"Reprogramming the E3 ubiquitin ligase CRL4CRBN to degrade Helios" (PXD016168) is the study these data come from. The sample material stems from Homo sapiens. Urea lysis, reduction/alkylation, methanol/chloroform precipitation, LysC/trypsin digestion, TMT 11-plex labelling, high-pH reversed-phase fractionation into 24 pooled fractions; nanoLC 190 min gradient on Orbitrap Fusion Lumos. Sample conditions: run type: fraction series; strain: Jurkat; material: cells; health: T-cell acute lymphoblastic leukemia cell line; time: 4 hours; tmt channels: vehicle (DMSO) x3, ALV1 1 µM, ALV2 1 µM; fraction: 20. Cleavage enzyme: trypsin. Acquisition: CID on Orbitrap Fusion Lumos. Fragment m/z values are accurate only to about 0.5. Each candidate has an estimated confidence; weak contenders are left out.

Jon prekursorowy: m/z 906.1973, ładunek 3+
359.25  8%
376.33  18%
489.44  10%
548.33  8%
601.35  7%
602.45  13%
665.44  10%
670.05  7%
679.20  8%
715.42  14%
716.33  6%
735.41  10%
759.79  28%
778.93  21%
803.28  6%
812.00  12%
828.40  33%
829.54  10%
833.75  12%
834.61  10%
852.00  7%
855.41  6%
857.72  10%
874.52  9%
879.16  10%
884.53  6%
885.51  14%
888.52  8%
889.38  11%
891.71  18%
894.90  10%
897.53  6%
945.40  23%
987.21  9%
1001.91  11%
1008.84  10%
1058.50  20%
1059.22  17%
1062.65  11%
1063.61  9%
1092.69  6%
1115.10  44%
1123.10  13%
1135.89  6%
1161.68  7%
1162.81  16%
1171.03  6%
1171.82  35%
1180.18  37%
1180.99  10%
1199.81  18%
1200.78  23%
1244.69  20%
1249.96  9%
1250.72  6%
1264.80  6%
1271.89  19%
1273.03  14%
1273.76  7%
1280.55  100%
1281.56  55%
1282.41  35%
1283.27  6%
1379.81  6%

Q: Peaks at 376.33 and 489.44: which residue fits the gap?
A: It works out to 113.11, which fits leucine or isoleucine (L/I) (residue mass 113.08).

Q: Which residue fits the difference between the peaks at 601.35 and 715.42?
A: The gap amounts to 114.07; the matching residue is asparagine (N) at residue mass 114.04.

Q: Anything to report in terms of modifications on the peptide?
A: Yes, it is modified: a TMT 6/10/11-plex tag on the N-terminus and a TMT 6/10/11-plex tag on K20.

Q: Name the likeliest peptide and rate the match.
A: (tmt)-ENQNIAYVSLRPAQTTVLIK(tmt)
Posterior probability: 99%
Also possible: none

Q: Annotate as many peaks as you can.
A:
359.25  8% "b1"
376.33  18% "y1"
489.44  10% "y2"
548.33  8% "n/a"
601.35  7% "b3"
602.45  13% "y3"
665.44  10% "n/a"
670.05  7% "n/a"
679.20  8% "n/a"
715.42  14% "b4"
716.33  6% "b4+i"
735.41  10% "y11^2"
759.79  28% "b11^2"
778.93  21% "y12^2"
803.28  6% "n/a"
812.00  12% "n/a"
828.40  33% "b5 or y13^2"
829.54  10% "n/a"
833.75  12% "n/a"
834.61  10% "n/a"
852.00  7% "n/a"
855.41  6% "n/a"
857.72  10% "n/a"
874.52  9% "n/a"
879.16  10% "n/a"
884.53  6% "n/a"
885.51  14% "n/a"
888.52  8% "n/a"
889.38  11% "n/a"
891.71  18% "n/a"
894.90  10% "n/a"
897.53  6% "n/a"
945.40  23% "y15^2"
987.21  9% "n/a"
1001.91  11% "y16^2"
1008.84  10% "b16^2"
1058.50  20% "b17^2 or y17^2"
1059.22  17% "n/a"
1062.65  11% "b7"
1063.61  9% "b7+i"
1092.69  6% "n/a"
1115.10  44% "b18^2"
1123.10  13% "y18^2"
1135.89  6% "n/a"
1161.68  7% "b8"
1162.81  16% "n/a"
1171.03  6% "n/a"
1171.82  35% "n/a"
1180.18  37% "y19^2"
1180.99  10% "n/a"
1199.81  18% "y9"
1200.78  23% "n/a"
1244.69  20% "n/a"
1249.96  9% "n/a"
1250.72  6% "n/a"
1264.80  6% "n/a"
1271.89  19% "n/a"
1273.03  14% "n/a"
1273.76  7% "n/a"
1280.55  100% "n/a"
1281.56  55% "n/a"
1282.41  35% "n/a"
1283.27  6% "n/a"
1379.81  6% "n/a"

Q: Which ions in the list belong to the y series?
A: y1, y2, y3, y9, y11, y12, y15, y16, y18 and y19.

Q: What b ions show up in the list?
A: b1, b3, b4, b7, b8, b11, b16 and b18.

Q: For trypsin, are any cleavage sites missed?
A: Missed cleavages: none.

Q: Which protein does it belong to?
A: WD repeat-containing protein 76 (WDR76, Q9H967), residues 26 to 45.